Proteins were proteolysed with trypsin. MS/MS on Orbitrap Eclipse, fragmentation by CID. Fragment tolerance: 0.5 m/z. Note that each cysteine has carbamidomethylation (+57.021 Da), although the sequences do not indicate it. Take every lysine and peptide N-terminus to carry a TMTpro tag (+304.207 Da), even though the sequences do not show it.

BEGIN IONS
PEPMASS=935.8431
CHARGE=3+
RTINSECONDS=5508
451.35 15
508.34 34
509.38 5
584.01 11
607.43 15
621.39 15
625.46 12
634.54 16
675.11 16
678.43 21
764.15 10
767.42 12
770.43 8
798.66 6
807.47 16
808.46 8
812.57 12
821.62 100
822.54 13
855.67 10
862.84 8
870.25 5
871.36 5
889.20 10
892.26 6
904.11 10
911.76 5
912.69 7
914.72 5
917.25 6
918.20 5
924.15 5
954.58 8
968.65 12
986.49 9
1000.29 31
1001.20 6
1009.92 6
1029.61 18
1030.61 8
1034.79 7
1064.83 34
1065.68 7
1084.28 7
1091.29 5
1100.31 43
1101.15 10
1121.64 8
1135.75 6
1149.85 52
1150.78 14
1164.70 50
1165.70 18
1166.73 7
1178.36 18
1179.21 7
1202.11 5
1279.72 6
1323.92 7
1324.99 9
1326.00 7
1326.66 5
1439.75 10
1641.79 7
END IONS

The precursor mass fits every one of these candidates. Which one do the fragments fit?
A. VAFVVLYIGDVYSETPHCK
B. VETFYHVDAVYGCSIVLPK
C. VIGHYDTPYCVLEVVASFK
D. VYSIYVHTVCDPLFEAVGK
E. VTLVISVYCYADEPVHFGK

Answer: D, VYSIYVHTVCDPLFEAVGK. Tally of matched b and y ions: 8 for A, 6 for B, 5 for C, 25 for D and 7 for E.

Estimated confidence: 99%
Peak assignments: 451.35: y1 | 508.34: y2 | 607.43: y3 | 678.43: y4 | 807.47: y5 | 954.58: y6 | 1164.70: y8 | 1279.72: y9 | 1439.75: y10 | 889.20: y13++ | 1202.11: y18++ | 767.42: b4 | 1029.61: b6 | 584.01: b7++ | 634.54: b8++ | 764.15: b10++ | 1641.79: b11 | 821.62: b11++ | 1000.29: b14++ | 1064.83: b15++ | 1100.31: b16++ | 1149.85: b17++ | 1178.36: b18++ | 675.11: b9-H2O++ | 812.57: b11-H2O++ | 509.38: y2 isotope | 808.46: y5 isotope | 1030.61: b6 isotope | 1165.70: y8 isotope